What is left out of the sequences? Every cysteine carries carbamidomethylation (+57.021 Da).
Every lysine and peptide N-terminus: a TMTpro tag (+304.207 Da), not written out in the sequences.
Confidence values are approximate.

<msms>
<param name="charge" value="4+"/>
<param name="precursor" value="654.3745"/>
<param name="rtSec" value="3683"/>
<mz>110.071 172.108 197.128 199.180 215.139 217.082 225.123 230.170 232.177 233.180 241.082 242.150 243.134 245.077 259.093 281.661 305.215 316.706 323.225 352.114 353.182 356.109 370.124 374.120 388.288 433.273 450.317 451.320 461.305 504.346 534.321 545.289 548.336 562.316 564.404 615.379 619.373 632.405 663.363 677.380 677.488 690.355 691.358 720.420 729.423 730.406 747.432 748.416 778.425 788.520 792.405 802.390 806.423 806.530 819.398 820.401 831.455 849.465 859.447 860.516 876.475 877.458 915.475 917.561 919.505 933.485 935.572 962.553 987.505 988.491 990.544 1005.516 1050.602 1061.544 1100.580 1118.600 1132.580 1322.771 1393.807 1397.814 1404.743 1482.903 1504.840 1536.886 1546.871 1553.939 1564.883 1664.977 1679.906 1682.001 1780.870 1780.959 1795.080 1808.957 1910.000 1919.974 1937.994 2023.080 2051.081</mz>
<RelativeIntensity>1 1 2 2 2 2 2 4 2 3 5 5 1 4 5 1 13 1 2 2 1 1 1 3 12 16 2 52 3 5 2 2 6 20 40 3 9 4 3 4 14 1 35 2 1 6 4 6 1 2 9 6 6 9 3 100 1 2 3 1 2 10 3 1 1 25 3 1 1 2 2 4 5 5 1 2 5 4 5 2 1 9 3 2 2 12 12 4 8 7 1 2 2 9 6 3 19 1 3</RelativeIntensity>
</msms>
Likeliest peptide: QEEELQAKDEELLK
Match confidence: near certain, 99%
Mods: only the fixed ones
Theoretical neutral mass: 2613.4683 Da
Intensity explained: 84%
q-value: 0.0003
Organism: Rattus norvegicus
Order not shown by the fragments: none
Annotation: 215.139 -> int. EL-CO, 217.082 -> int. DE-CO, 225.123 -> int. EL-H2O, 241.082 -> int. EE-H2O, 242.150 -> int. LQ, 243.134 -> int. EL, 245.077 -> int. DE, 259.093 -> int. EE, 305.215 -> intact tag, 356.109 -> int. DEE-H2O, 374.120 -> int. DEE, 433.273 -> b1+, 451.320 -> y1+, 504.346 -> int. AK, 534.321 -> a2+, 545.289 -> b2-NH3+, 548.336 -> int. KD, 562.316 -> b2+, 564.404 -> y2+, 619.373 -> int. AKD, 632.405 -> int. QAK, 663.363 -> a3+, 677.380 -> int. KDE, 677.488 -> y3+, 691.358 -> b3+, 747.432 -> int. QAKD, 748.416 -> int. AKDE, 788.520 -> y4-H2O+, 792.405 -> a4+, 802.390 -> b4-H2O+, 806.423 -> int. KDEE, 806.530 -> y4+, 820.401 -> b4+, 831.455 -> b9-H2O++, 915.475 -> b5-H2O+, 917.561 -> y5-H2O+, 933.485 -> b5+, 935.572 -> y5+, 1050.602 -> y6+, 1061.544 -> b6+, 1132.580 -> b7+, 1482.903 -> y7+, 1536.886 -> a8+, 1546.871 -> b8-H2O+, 1553.939 -> y8+, 1564.883 -> b8+, 1664.977 -> y9-NH3+, 1679.906 -> b9+, 1682.001 -> y9+, 1780.959 -> a10+, 1795.080 -> y10+, 1808.957 -> b10+, 1910.000 -> a11+, 1919.974 -> b11-H2O+, 1937.994 -> b11+, 2023.080 -> a12+, 2051.081 -> b12+

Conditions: Organism(s): Rattus norvegicus. The sample: material: hippocampus; time: aged (70 weeks old at start); tmt mix: ethanol gavage and water gavage rats; fraction: 13. The proteins were cleaved with trypsin. The mass spectrometer used for acquisition was Q Exactive HF.